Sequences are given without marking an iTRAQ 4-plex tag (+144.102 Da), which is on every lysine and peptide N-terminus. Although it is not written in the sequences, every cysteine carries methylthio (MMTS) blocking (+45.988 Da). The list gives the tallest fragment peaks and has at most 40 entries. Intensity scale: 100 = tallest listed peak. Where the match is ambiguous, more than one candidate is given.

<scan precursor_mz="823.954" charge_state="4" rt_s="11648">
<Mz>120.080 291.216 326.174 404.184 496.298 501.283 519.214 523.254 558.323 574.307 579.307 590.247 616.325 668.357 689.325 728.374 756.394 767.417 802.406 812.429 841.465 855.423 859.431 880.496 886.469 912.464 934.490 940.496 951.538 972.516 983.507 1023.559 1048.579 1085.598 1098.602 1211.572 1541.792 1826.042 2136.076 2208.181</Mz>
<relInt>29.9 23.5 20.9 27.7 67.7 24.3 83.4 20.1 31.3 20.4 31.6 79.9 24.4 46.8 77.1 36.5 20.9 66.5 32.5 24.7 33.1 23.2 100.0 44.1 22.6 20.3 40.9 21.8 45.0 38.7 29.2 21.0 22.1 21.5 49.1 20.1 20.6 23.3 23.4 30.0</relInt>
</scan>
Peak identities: {"496.30": "y(4)", "668.36": "y(6)", "767.42": "y(7)", "880.50": "y(8)", "951.54": "y(9)", "1098.60": "y(10)", "2208.18": "y(21)", "404.18": "b(3)", "519.21": "b(4)", "590.25": "b(5)", "689.33": "b(6)", "802.41": "b(7)", "859.43": "b(8)", "972.52": "b(9)", "1085.60": "b(10)", "1048.58": "b(20)²⁺", "940.50": "b(18)-NH3²⁺", "120.08": "imm(F)"}
Peptide call: SGDDAVLGLIAALVDRDAAQVFAIVGDHLAR
Confidence: almost certain
Chemical formula: C142[13C]3H238N41[15N]O45; Theoretical neutral mass: 3291.7697 Da; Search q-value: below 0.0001; Protein's organism: Acidithiobacillus ferrooxidans; Observed mass: 3291.787 Da; Residues the ladder does not order: S1-D3, A11-Q20, G26-D27, H28-R31

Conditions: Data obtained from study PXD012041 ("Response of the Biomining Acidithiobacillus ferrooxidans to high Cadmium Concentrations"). Derived from Acidithiobacillus ferrooxidans ATCC 53993. Cells washed, sonicated; proteins precipitated, reduced (TCEP), alkylated (MMTS), trypsin-digested, iTRAQ 4-plex labelled (114 control, 115 adapted 100 mM CdSO4, 116 75 mM CdSO4 shock), pooled; nanoLC C18 250 min gradient, TripleTOF 5600 IDA. The sample: strain: ATCC 53993; material: cells; itraq mix: control (114), adapted to 100 mM CdSO4 (115), 60 min shock in 75 mM CdSO4 (116). Peptides were generated by digestion with trypsin. Tandem mass spectra were obtained on TripleTOF 5600.